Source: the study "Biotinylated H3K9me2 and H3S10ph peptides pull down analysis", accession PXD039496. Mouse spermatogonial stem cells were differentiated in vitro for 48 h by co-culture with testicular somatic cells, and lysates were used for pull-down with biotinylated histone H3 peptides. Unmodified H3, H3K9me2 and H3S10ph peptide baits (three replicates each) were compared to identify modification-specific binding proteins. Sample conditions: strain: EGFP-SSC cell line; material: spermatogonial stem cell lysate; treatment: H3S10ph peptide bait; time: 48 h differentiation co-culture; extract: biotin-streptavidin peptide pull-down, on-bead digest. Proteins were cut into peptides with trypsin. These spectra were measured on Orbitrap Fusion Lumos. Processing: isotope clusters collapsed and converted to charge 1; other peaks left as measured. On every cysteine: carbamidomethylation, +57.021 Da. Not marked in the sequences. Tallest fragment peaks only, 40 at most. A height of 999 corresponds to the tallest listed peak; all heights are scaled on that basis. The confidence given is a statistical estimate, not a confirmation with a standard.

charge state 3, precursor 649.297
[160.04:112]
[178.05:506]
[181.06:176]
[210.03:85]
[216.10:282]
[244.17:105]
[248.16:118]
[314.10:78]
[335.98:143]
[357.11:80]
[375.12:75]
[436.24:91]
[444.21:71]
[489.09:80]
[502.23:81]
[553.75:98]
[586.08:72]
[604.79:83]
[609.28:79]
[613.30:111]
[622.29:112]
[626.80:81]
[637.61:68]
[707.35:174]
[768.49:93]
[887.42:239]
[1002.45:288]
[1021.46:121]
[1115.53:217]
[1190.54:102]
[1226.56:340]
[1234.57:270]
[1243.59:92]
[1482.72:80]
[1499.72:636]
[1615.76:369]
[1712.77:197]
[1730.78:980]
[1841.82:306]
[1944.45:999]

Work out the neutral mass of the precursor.
(m/z − 1.00728) × 3 = 1944.869 Da.

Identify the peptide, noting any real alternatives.
SQDDSGLQLDHGQESTTK
How sure: near certain

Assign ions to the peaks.
b2 216.10
y2 248.16
b3-17 314.10
internal DDSG 375.12
y4 436.24
y8^2 444.21
y11-18^2 613.30
y11^2 622.29
y13^2 707.35
y8 887.42
y9 1002.45
y10 1115.53
y11-17 1226.56
y11 1243.59
y14-18 1482.72
y15 1615.76
y16-18 1712.77
y16 1730.78
y17-17 1841.82